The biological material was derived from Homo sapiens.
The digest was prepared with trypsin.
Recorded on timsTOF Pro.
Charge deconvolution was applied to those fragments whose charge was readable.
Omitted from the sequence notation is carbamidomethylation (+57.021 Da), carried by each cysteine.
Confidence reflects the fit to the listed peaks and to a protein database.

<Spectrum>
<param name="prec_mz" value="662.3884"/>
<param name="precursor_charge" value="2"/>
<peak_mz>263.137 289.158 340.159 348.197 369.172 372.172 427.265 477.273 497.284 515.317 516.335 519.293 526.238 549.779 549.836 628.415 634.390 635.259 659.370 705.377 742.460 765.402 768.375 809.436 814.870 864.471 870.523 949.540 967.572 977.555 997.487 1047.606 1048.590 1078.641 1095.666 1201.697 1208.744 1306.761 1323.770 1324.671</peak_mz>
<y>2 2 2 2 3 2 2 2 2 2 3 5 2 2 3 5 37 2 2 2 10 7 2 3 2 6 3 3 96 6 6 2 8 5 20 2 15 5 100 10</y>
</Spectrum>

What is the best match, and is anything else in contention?
DLKPQNLLINR
Estimated probability: 0.99

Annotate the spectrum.
1323.770 -> parent; 967.572 -> y8; 1095.666 -> y9; 1208.744 -> y10; 742.460 -> y6; 628.415 -> y5; 1078.641 -> y9-NH3; 809.436 -> b7; 870.523 -> y7; 289.158 -> y2; 340.159 -> internal-PQN

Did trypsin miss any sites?
Missed cleavages: none.

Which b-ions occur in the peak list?
b7.

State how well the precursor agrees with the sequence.
The expected m/z is 662.3908, making the error -3.6 ppm.